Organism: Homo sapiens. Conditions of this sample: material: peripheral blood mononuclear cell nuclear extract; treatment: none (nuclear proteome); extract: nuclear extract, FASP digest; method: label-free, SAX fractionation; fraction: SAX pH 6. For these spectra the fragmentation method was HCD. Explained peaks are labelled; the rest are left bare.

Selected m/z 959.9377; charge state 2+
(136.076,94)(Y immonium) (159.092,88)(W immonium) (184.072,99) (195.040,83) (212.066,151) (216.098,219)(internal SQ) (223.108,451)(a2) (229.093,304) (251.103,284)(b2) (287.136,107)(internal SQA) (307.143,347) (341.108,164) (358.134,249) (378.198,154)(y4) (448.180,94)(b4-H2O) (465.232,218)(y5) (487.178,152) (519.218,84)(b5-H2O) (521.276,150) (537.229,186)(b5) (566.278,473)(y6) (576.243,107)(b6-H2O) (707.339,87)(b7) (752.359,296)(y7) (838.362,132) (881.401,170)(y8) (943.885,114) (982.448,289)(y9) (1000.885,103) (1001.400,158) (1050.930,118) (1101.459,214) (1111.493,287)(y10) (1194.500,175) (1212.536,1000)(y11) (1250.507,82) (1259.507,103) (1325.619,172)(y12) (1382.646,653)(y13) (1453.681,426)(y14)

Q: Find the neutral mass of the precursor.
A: Subtract 1.00728 from the m/z and multiply the result by 2: 1917.861 Da.

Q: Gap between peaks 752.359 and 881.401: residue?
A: The match is glutamate (E): gap 129.042, residue mass 129.043.

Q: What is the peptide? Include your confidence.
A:
  SYSQAGITETEWTSGSSK	99%